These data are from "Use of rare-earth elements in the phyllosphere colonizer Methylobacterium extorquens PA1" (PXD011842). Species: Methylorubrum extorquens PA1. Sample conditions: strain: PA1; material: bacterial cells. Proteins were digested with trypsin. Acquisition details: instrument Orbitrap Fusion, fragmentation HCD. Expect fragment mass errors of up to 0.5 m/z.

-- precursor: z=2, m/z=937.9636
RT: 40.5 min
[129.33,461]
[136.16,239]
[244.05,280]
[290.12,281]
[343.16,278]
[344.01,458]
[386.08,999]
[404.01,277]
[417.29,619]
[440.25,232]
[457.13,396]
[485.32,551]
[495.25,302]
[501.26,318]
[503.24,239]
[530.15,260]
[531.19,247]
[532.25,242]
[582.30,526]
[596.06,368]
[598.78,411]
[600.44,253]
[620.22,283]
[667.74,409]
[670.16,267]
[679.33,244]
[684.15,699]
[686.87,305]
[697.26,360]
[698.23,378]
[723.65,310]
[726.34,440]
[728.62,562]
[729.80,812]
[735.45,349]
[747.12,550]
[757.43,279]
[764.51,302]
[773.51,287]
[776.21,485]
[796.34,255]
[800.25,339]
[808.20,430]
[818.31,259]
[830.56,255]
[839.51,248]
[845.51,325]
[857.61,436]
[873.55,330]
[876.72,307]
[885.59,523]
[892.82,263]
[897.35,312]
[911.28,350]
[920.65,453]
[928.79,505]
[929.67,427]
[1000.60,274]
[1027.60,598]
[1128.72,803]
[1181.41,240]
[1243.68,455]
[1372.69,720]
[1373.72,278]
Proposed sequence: EC[Carbamidomethyl]NVEDTGLEPTIAAKK [firm, 99%]
Modifications: carbamidomethylation on C2; Calculated mass: 1873.9091 Da; Precursor mass error: +1.9 ppm; Bond coverage: 9 of 16; Species: Methylorubrum extorquens; Precursor neutral mass: 1873.913 Da; Residues the ladder does not order: G8-L9, E10-I13, A14-K17
Labelled peaks: b2+ (290.12), b3-H2O+ (386.08), b3+ (404.01), y4+ (417.29), b4+ (503.24), y13++ (686.87), b6+ (747.12), y8-H2O+ (839.51), y8+ (857.61), y16++ (873.55), precursor-H2O++ (928.79), y10+ (1027.60), y11+ (1128.72), y12+ (1243.68), y13+ (1372.69), y13+ 13C (1373.72)